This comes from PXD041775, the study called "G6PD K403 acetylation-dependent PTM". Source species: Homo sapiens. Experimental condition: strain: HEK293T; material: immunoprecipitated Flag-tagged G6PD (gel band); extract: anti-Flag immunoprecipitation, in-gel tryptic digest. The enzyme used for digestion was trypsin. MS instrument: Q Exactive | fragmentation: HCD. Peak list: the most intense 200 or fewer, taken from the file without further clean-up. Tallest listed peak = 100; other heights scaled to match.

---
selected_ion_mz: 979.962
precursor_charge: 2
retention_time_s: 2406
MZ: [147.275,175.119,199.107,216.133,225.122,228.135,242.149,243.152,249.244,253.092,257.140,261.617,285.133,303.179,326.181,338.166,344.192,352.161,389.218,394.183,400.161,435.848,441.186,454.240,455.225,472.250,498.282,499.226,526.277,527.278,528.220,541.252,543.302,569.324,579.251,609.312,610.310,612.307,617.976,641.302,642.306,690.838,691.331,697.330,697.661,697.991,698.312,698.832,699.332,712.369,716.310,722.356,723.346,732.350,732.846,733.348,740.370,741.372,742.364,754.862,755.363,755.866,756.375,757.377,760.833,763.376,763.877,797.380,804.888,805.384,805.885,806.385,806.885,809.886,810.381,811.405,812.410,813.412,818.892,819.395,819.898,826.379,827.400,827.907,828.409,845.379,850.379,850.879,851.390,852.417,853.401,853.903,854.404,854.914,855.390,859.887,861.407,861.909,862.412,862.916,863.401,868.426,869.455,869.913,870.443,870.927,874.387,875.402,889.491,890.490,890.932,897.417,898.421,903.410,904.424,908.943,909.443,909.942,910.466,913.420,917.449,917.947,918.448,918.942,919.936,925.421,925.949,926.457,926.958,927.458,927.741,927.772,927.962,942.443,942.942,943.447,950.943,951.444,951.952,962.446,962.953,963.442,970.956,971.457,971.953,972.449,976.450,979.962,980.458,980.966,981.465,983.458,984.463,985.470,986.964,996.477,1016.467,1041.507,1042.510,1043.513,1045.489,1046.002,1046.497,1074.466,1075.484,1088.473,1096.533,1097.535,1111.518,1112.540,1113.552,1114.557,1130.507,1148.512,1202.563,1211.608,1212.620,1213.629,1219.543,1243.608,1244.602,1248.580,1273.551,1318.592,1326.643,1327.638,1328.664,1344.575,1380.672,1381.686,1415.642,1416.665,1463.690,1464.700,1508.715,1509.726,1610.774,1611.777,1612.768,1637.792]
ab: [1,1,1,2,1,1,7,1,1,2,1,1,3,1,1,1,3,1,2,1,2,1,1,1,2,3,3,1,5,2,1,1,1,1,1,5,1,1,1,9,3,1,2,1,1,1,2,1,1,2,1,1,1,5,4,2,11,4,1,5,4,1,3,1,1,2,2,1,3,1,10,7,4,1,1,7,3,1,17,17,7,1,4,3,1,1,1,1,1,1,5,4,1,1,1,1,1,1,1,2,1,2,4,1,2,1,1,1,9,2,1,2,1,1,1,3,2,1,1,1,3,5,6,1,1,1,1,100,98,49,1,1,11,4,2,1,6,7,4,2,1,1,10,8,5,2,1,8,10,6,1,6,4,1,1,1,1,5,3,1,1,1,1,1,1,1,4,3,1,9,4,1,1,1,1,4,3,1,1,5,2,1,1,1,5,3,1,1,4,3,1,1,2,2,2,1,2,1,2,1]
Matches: no peptide assigned